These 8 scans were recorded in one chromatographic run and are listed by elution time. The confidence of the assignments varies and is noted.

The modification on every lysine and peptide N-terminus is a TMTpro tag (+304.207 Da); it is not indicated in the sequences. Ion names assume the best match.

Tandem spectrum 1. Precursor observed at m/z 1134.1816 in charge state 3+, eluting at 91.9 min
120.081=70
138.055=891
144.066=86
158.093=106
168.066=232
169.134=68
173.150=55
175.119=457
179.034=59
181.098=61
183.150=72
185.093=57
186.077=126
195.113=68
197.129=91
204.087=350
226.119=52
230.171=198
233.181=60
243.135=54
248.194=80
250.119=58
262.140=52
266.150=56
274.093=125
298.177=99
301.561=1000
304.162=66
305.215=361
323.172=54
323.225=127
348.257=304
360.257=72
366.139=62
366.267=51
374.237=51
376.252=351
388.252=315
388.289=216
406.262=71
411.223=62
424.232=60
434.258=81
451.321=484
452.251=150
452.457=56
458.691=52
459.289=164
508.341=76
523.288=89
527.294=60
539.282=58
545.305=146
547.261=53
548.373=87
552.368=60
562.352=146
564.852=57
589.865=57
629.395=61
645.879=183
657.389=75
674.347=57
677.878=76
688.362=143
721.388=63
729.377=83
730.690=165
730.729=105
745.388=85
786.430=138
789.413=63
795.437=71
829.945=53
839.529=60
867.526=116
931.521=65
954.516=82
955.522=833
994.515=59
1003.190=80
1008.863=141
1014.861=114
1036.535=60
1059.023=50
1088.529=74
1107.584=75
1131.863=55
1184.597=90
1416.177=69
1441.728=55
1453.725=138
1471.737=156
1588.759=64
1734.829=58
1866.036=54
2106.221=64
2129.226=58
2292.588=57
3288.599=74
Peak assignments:
175.119: y1 +R
304.162: y2 +E
545.305: y4 +QI
674.347: y5 +E
745.388: y6 +A
955.522: y8 +PI
452.251: b1 +M(ox)
523.288: b2 +A
721.388: b4 +PT
931.521: b6 +PI
158.093: y1-NH3
527.294: y4-H2O
1471.737: y14-H3PO4
459.289: b2-CH4SO
657.389: b4-CH4SO
867.526: b6-CH4SO
677.878: b10-H3PO4(2+)
305.215: intact tag
Top candidate: M(ox)APTPIPTRS(ph)PS(ph)DSSTAST(ph)PIAEQIER (prob. 0.35); M(ox)APTPIPTRS(ph)PS(ph)DSSTAS(ph)TPIAEQIER (prob. 0.10); M(ox)APTPIPTRS(ph)PS(ph)DSS(ph)TASTPIAEQIER (prob. 0.05); M(ox)APTPIPT(ph)RSPS(ph)DSSTAST(ph)PIAEQIER (prob. 0.05)

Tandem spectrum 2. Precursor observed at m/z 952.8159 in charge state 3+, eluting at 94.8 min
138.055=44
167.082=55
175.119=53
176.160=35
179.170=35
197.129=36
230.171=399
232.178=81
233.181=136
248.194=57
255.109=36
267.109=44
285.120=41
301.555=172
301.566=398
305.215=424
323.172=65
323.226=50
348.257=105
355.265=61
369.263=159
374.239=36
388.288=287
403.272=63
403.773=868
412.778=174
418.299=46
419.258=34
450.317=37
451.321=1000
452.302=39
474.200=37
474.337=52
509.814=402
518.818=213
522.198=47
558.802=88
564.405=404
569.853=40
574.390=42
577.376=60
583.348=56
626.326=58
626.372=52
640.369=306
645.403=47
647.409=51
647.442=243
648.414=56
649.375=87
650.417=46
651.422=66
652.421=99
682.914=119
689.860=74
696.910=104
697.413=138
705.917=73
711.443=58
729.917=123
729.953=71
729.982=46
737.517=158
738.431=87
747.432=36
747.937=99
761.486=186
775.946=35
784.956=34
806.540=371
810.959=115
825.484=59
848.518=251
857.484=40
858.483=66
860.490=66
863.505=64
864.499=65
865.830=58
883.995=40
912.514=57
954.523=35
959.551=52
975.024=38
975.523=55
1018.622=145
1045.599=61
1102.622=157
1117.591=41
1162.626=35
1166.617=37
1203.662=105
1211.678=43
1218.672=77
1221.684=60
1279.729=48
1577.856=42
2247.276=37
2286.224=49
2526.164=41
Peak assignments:
451.321: y1 +K
564.405: y2 +L
711.443: y3 +M(ox)
825.484: y4 +N
912.514: y5 +S
737.517: b1 +K
369.263: b1(2+)
558.802: b4(2+) +S(ph)PD
647.442: y3-CH4SO
761.486: y4-CH4SO
848.518: y5-CH4SO
1166.617: y8-H3PO4
806.540: b2-H3PO4
403.773: b2-H3PO4(2+)
452.302: b3-H3PO4(2+)
1018.622: b4-H3PO4
509.814: b4-H3PO4(2+)
583.348: b5-H3PO4(2+)
1279.729: b6-H3PO4
640.369: b6-H3PO4(2+)
696.910: b7-H3PO4(2+)
747.432: b8-H3PO4(2+)
775.946: b9-H3PO4(2+)
474.200: internal PDFN
305.215: intact tag
697.413: b7-H3PO4(2+) M+1
747.937: b8-H3PO4(2+) M+1
Top candidate: KS(ph)PDFNLTGS(ph)QSNM(ox)LK isolated at M+1 (prob. 0.85); KS(ph)PDFNLTGSQS(ph)NM(ox)LK isolated at M+1 (prob. 0.05)
Modified residues: phosphorylation on S2, phosphorylation on S10 and oxidation on M14; Monoisotopic mass: 2854.4159 Da; Organism: Mus musculus

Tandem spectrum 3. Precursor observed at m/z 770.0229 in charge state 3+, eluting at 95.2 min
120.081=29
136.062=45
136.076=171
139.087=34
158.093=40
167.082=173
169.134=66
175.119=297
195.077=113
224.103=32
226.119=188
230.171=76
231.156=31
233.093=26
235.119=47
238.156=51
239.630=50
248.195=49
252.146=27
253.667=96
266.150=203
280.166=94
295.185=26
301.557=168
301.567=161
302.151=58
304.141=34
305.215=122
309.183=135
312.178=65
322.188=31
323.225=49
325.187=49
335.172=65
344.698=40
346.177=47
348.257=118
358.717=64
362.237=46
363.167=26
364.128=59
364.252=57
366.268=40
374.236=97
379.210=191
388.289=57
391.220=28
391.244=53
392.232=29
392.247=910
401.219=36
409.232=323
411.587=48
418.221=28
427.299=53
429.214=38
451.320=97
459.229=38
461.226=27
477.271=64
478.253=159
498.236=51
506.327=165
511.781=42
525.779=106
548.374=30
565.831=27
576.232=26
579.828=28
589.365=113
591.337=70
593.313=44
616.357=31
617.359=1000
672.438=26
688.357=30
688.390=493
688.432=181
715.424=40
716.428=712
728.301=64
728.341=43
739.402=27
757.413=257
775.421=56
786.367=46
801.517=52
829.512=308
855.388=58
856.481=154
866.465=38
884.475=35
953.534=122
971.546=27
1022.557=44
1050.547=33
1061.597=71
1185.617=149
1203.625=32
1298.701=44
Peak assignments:
175.119: y1 +R
312.178: y2 +H
409.232: y3 +P
576.232: y4 +S(ph)
786.367: y6 +PL
392.247: b1 +S
617.359: b3 +PQ
716.428: b4 +V
829.512: b5 +L
158.093: y1-NH3
391.220: y3-H2O
478.253: y4-H3PO4
239.630: y4-H3PO4(2+)
591.337: y5-H3PO4
688.390: y6-H3PO4
344.698: y6-H3PO4(2+)
855.388: y7-H3PO4
1061.597: b7-H3PO4
364.252: a1
589.365: a3
688.432: a4
801.517: a5
226.119: internal PQ
235.119: internal PH
325.187: internal PQV
364.128: internal S(ph)PV
136.076: Y immonium
305.215: intact tag
Top candidate: SPQVLYS(ph)PVS(ph)PLS(ph)PHR (prob. 0.75); SPQVLY(ph)S(ph)PVSPLS(ph)PHR (prob. 0.25)
Organism: Mus musculus

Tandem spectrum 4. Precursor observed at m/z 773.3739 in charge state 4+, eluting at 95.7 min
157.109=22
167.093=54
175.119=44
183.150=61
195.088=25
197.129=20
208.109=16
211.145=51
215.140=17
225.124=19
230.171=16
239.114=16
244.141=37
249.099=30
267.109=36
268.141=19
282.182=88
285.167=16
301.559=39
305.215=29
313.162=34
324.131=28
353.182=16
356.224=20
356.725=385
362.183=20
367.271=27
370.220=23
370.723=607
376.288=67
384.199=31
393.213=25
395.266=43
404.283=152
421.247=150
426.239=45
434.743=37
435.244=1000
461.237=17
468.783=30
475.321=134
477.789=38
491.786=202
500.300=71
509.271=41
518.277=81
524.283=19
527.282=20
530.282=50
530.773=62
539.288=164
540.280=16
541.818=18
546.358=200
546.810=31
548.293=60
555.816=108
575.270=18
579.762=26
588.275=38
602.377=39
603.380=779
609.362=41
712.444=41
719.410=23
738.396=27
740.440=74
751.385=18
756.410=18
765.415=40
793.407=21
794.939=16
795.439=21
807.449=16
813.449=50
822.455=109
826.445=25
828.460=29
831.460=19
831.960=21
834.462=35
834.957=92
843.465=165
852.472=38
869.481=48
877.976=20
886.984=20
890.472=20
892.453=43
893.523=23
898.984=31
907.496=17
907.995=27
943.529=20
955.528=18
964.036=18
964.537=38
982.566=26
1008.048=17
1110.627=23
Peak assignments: none made
Top candidate: not identified

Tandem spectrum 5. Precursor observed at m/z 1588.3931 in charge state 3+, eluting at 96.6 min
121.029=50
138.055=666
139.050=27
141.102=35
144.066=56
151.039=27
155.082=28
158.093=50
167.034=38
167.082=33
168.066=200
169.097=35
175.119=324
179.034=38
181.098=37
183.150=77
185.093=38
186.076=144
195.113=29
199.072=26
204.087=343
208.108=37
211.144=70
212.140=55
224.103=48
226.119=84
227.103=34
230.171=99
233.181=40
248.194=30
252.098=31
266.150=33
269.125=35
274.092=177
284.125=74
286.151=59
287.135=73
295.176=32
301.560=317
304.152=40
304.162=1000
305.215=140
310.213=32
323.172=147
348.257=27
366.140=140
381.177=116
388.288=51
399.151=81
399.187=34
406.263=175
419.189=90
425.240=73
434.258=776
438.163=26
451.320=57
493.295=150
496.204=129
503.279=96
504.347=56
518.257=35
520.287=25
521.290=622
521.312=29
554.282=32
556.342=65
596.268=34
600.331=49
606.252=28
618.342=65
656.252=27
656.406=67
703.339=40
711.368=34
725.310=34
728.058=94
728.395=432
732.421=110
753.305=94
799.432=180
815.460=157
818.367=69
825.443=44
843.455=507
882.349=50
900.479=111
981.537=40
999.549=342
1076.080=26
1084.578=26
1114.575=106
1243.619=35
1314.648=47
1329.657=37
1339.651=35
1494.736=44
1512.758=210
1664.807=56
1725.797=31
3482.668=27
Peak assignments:
175.119: y1 +R
304.162: y2 +E
419.189: y3 +D
518.257: y4 +V
728.395: y6 +PL
799.432: y7 +A
900.479: y8 +T
999.549: y9 +V
1114.575: y10 +D
1243.619: y11 +E
1314.648: y12 +A
1512.758: y14 +PT
434.258: b1 +E
521.290: b2 +S
618.342: b3 +P
843.455: b5 +PQ
158.093: y1-NH3
286.151: y2-H2O
287.135: y2-NH3
711.368: y6-NH3
981.537: y9-H2O
1494.736: y14-H2O
503.279: b2-H2O
600.331: b3-H2O
825.443: b5-H2O
406.263: a1
493.295: a2
815.460: a5
141.102: internal PA-CO
155.082: internal PG
167.082: internal SP-H2O
169.097: internal PA
183.150: internal PL-CO
185.093: internal SP
195.113: internal PP
211.144: internal PL
226.119: internal PQ
227.103: internal EP
266.150: internal PPA
284.125: internal PAD
310.213: internal PLV
323.172: internal PPQ
381.177: internal PPAD
399.151: internal PADD
399.187: internal PTAE
425.240: internal PLVD
496.204: internal PPADD
504.347: internal AK
554.282: internal PLVDE
305.215: intact tag
Top candidate: ESPPQPPADDGAEEPGS(ph)ETSDAKST(ph)PTAEDVTAPLVDER isolated at M+2 (prob. 0.20); ESPPQPPADDGAEEPGSETS(ph)DAKST(ph)PTAEDVTAPLVDER isolated at M+2 (prob. 0.20); ESPPQPPADDGAEEPGSETSDAKS(ph)T(ph)PTAEDVTAPLVDER isolated at M+2 (prob. 0.20); ESPPQPPADDGAEEPGSET(ph)SDAKST(ph)PTAEDVTAPLVDER isolated at M+2 (prob. 0.10)

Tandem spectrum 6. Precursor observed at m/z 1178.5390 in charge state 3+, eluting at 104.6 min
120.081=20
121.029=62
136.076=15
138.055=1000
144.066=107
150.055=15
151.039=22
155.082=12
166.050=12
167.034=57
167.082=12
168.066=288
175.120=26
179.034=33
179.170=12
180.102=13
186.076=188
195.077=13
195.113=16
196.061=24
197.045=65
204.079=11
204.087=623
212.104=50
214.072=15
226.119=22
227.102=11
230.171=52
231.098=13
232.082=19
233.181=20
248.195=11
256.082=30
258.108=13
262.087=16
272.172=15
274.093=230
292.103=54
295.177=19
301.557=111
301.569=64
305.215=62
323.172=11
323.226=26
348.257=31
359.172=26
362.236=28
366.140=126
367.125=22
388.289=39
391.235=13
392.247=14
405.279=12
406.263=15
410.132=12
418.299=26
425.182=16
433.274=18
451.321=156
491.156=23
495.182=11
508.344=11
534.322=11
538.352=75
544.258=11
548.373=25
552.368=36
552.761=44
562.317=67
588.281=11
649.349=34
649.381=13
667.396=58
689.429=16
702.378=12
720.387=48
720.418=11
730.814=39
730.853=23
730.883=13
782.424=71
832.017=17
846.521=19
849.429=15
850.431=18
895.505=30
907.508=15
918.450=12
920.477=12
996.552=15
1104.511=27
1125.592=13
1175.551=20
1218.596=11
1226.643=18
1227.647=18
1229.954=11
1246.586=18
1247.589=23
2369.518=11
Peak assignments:
451.321: y1 +K
538.352: y2 +S
667.396: y3 +E
782.424: y4 +D
895.505: y5 +I
996.552: y6 +T
1125.592: y7 +E
1226.643: y8 +T
362.236: b1 +G
433.274: b2 +A
562.317: b3 +E
649.349: b4 +S
720.387: b5 +A
849.429: b6 +E
649.381: y3-H2O
702.378: b5-H2O
918.450: b7-H3PO4
1104.511: b9-H3PO4
1175.551: b10-H3PO4
1246.586: b11-H3PO4
405.279: a2
534.322: a3
120.081: F immonium
305.215: intact tag
850.431: b6 M+1
1227.647: y8 M+1
1247.589: b11-H3PO4 M+1
Top candidate: GAESAES(ph)ADAAIM(ox)NNDPNFTETIDESK isolated at M+2 (prob. 0.65); GAESAES(ph)ADAAIM(ox)NN(deam)DPNFTETIDESK isolated at M+1 (prob. 0.10); GAESAES(ph)ADAAIM(ox)N(deam)NDPNFTETIDESK isolated at M+1 (prob. 0.10); GAESAES(ph)ADAAIM(ox)NNDPN(deam)FTETIDESK isolated at M+1 (prob. 0.05)
Organism: Mus musculus

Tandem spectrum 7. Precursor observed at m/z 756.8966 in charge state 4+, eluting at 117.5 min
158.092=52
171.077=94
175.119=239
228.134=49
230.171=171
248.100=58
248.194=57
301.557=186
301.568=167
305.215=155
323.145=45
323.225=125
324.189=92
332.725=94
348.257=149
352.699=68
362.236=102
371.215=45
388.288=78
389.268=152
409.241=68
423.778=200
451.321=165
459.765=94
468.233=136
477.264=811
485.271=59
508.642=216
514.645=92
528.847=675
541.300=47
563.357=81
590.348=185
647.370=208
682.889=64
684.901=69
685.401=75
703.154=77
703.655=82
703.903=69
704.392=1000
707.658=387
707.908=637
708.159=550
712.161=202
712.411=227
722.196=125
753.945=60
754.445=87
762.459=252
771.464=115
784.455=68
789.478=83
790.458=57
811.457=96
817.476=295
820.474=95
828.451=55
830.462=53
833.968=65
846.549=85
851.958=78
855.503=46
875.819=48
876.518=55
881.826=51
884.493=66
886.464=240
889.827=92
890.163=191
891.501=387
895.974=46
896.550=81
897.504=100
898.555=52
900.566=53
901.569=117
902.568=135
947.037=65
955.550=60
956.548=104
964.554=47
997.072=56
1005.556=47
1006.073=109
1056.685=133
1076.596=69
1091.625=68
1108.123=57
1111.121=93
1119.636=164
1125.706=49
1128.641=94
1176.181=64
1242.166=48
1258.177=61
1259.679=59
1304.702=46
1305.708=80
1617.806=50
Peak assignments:
175.119: y1 +R
332.725: y3(2+) +GK
389.268: y4(2+) +L
362.236: b1 +G
477.264: b2 +D
590.348: b3 +I
647.370: b4 +G
704.392: b5 +G
817.476: b6 +L
1005.556: b8 +TS
1076.596: b9 +A
1304.702: b11 +LD
851.958: b14(2+) +NQR
158.092: y1-NH3
846.549: y5-H3PO4
423.778: y5-H3PO4(2+)
1056.685: y7-H3PO4
528.847: y7-H3PO4(2+)
886.464: b15-H3PO4(2+)
789.478: a6
228.134: internal IGG
305.215: intact tag
1305.708: b11 M+1
Top candidate: GDIGGLTSALDNQRS(ph)PLS(ph)LGKR isolated at M+1 (prob. 0.99)
Modified residues: phosphorylation on S15 and phosphorylation on S18; Monoisotopic mass: 3022.5499 Da; Organism: Mus musculus

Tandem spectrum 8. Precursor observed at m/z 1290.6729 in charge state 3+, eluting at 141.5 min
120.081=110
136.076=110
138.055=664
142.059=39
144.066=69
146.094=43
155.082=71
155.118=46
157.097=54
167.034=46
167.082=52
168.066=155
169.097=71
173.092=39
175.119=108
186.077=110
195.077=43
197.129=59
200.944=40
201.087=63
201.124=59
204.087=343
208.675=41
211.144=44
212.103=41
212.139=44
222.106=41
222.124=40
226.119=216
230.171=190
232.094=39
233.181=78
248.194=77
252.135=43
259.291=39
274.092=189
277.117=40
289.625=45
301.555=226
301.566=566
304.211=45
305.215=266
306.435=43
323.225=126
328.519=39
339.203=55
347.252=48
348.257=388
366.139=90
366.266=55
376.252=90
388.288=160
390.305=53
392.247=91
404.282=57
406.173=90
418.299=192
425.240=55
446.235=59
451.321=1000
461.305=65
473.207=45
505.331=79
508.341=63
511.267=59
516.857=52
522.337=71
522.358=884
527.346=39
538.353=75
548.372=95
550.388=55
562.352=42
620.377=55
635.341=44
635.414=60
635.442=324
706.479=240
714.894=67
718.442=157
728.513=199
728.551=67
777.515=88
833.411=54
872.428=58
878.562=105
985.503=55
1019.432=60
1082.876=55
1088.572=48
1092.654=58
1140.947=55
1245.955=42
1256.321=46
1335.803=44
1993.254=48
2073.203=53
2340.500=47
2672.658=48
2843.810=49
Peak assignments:
451.321: y1 +K
522.358: y2 +A
635.442: y3 +L
706.479: y4 +A
777.515: y5 +A
878.562: y6 +T
1092.654: y8 +DV
418.299: b1 +L
505.331: b2 +S
718.442: b4 +NV
390.305: a1
232.094: internal SSG
339.203: internal PQL
305.215: intact tag
Top candidate: LSNVS(ph)SSGSINLLES(ph)PQLATLAEDVTAALAK isolated at M+2 (prob. 0.15); LSNVSS(ph)SGSINLLES(ph)PQLATLAEDVTAALAK isolated at M+2 (prob. 0.15); LSNVSSS(ph)GSINLLES(ph)PQLATLAEDVTAALAK isolated at M+2 (prob. 0.10); LSNVS(ph)SSGS(ph)INLLESPQLATLAEDVTAALAK isolated at M+2 (prob. 0.05)

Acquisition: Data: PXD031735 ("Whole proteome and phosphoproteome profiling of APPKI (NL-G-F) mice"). The biological source of the sample is Mus musculus. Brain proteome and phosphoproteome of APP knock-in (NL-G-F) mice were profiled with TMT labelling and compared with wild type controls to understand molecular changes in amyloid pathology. The sample: material: brain. Cleavage enzyme: trypsin. Fragmentation by HCD; spectra measured on Q Exactive HF.